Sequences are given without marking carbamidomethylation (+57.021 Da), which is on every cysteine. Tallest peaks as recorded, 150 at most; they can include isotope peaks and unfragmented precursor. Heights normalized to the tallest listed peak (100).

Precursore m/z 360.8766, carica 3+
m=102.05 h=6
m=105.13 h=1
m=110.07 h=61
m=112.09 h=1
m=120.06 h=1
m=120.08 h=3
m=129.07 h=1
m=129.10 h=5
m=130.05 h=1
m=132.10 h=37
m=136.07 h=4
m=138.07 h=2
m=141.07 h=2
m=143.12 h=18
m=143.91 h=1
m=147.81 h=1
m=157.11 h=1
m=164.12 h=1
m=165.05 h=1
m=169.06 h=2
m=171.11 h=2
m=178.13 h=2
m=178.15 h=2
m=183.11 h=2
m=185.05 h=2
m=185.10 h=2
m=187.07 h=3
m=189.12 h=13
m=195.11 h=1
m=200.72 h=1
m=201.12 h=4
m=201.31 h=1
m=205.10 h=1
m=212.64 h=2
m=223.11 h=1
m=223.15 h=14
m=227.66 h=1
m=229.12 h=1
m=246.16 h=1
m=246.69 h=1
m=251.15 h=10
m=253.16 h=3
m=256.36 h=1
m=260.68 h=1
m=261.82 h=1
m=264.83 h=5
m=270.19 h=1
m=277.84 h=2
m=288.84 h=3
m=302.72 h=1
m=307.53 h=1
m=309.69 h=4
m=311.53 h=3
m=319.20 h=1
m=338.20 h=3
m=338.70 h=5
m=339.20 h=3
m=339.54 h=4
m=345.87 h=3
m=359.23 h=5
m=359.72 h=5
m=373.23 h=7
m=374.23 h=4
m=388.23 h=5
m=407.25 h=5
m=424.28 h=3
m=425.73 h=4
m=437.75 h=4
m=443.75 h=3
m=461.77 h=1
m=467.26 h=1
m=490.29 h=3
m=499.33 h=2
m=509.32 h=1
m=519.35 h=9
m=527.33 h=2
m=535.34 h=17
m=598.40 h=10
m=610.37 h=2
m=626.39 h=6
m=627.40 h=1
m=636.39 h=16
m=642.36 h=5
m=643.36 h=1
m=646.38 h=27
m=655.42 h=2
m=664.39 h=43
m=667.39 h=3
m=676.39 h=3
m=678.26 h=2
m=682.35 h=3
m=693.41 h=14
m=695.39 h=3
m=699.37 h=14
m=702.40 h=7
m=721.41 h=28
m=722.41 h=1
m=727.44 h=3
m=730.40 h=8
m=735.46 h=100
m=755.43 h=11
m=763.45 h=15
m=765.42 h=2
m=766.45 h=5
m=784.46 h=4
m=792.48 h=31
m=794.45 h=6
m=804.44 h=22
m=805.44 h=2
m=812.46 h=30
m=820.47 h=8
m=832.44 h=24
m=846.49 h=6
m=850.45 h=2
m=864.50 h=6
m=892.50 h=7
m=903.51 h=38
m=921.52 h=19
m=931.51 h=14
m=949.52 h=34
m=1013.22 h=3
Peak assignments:
a6	735.46
immonium H	110.07
b5	664.39
y1	132.10
b8	949.52
y7-H2O	812.46
b5-H2O	646.38
a8	921.52
b4	535.34
a5	636.39
b6	763.45
b8-H2O	931.51
a2	223.15
y2	189.12
b2	251.15
b7	892.50
b6-H2O++	373.23
a7	864.50
immonium E	102.05
b3	407.25
b7-H2O++	437.75
internal LRKE	527.33
y2-H2O	171.11
immonium R-NH3	112.09
Best candidate: HLRKEVEGL [99%]
Mods: none | Calculated mass: 1079.6087 Da | Mass error: -0.7 ppm | Matched intensity: 53% | Cleavages seen: 7 of 8 | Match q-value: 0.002 | Protein match: RILP-like protein 2 (RILPL2, Q969X0) | Location: 95-103 | Measured neutral mass: 1079.608 Da

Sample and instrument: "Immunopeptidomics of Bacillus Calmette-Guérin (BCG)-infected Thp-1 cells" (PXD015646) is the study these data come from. PMA-differentiated THP-1 cells infected with BCG-GFP; lysis, immunoprecipitation with W6/32 (HLA class I), acid elution, RP-HPLC cleanup into two pooled fractions (odd/even); nanoLC-MS/MS on Orbitrap Fusion Lumos, HCD, searched with no enzyme specificity. The peptides under study were measured in the absence of a protease digestion step. The measurements were made on Orbitrap Fusion Lumos.